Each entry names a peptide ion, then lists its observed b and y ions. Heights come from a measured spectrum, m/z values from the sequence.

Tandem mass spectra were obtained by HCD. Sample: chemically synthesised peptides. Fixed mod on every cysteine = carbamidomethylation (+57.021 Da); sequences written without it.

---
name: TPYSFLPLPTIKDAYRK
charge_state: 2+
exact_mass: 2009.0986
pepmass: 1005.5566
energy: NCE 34
x: [199.108, 362.171, 449.203, 537.314, 546.314, 596.271, 602.856, 651.382, 652.341, 707.924, 709.356, 780.436, 824.975, 893.520, 906.506, 932.504, 955.033, 994.568, 1091.621, 1204.705, 1301.758, 1414.842, 1561.910, 1648.942, 1812.005]
rel: [8, 8, 11, 17, 8, 10, 1, 7, 4, 3, 7, 3, 1, 2, 1, 1, 2, 1, 23, 4, 100, 13, 5, 5, 2]
assignment: ["b2", "b3", "b4", "y4", "y9²⁺", "b5", "y10²⁺", "y11²⁺", "y5", "y12²⁺", "b6", "y6", "y14²⁺", "y7", "y15²⁺", "b16²⁺", "y16²⁺", "y8", "y9", "y10", "y11", "y12", "y13", "y14", "y15"]

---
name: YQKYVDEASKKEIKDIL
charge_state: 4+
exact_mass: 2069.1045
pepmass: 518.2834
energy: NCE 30
x: [132.102, 245.186, 292.129, 341.682, 382.236, 399.195, 420.224, 425.250, 429.768, 447.566, 463.593, 463.716, 488.308, 490.581, 493.816, 496.615, 537.332, 550.970, 570.974, 572.850, 583.287, 593.668, 601.392, 609.316, 636.354, 637.372, 647.011, 682.356, 694.885, 730.435, 744.419, 797.383, 825.951, 858.529, 913.470, 926.425, 986.624, 1073.656]
rel: [63, 14, 47, 5, 7, 20, 15, 5, 12, 3, 12, 7, 12, 2, 10, 8, 24, 7, 7, 59, 39, 86, 10, 22, 24, 58, 32, 10, 100, 10, 20, 8, 25, 10, 2, 2, 2, 2]
assignment: ["y1", "y2", "b2", "b5²⁺", "y10³⁺", "b6²⁺", "b3", "y11³⁺", "y7²⁺", "b11³⁺", "y12³⁺", "b7²⁺", "y4", "b12³⁺", "y8²⁺", "y13³⁺", "y9²⁺", "y14³⁺", "b14³⁺", "y10²⁺", "b4", "y15³⁺", "y5", "b15³⁺", "y16³⁺", "y11²⁺", "b16³⁺", "b5", "y12²⁺", "y6", "y13²⁺", "b6", "y14²⁺", "y7", "b15²⁺", "b7", "y8", "y9"]

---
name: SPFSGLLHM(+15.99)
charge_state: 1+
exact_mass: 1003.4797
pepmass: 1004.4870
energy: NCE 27
x: [166.053, 303.112, 332.160, 416.196, 419.193, 476.214, 529.280, 586.302, 589.298, 673.334, 702.382, 820.402, 839.441, 917.455]
rel: [6, 86, 4, 46, 4, 6, 8, 19, 47, 28, 68, 24, 100, 7]
assignment: ["y1", "y2", "b3", "y3", "b4", "b5", "y4", "y5", "b6", "y6", "b7", "y7", "b8", "y8"]

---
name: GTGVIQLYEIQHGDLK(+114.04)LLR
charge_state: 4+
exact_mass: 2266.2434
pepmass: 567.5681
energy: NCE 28
x: [159.076, 175.119, 216.098, 288.203, 315.166, 322.216, 378.758, 401.287, 428.250, 533.312, 533.626, 556.309, 571.321, 597.341, 614.007, 643.425, 651.702, 653.883, 669.393, 703.732, 718.404, 756.509, 799.936, 856.478, 920.507, 928.557, 977.049, 1065.616, 1193.675]
rel: [17, 6, 2, 3, 10, 2, 3, 8, 6, 12, 11, 8, 3, 7, 7, 3, 22, 31, 6, 4, 68, 4, 100, 90, 33, 11, 11, 8, 2]
assignment: ["b2", "y1", "b3", "y2", "b4", "y4²⁺", "y5²⁺", "y3", "b5", "y8²⁺", "y12³⁺", "b6", "y13³⁺", "y9²⁺", "y14³⁺", "y4", "y15³⁺", "y10²⁺", "b7", "y17³⁺", "y11²⁺", "y5", "y12²⁺", "y13²⁺", "y14²⁺", "y7", "y15²⁺", "y8", "y9"]

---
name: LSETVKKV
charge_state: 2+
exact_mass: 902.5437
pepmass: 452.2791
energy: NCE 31
x: [118.086, 201.123, 246.181, 287.700, 330.166, 352.221, 374.276, 395.737, 431.214, 473.345, 574.392, 703.435, 790.467]
rel: [18, 45, 34, 5, 6, 9, 41, 35, 4, 13, 38, 55, 100]
assignment: ["y1", "b2", "y2", "y5²⁺", "b3", "y6²⁺", "y3", "y7²⁺", "b4", "y4", "y5", "y6", "y7"]

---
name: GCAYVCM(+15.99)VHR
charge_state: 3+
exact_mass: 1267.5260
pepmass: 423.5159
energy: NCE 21
x: [175.119, 218.059, 289.096, 312.178, 359.660, 409.194, 411.246, 490.726, 526.244, 558.282, 718.312, 817.381]
rel: [6, 28, 6, 6, 10, 23, 3, 33, 100, 6, 14, 9]
assignment: ["y1", "b2", "b3", "y2", "y5²⁺", "y6²⁺", "y3", "y7²⁺", "y8²⁺", "y4", "y5", "y6"]

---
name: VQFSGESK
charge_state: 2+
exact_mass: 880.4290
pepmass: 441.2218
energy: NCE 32
x: [147.113, 228.134, 234.145, 420.209, 507.241, 654.309, 782.368]
rel: [28, 44, 41, 20, 37, 100, 9]
assignment: ["y1", "b2", "y2", "y4", "y5", "y6", "y7"]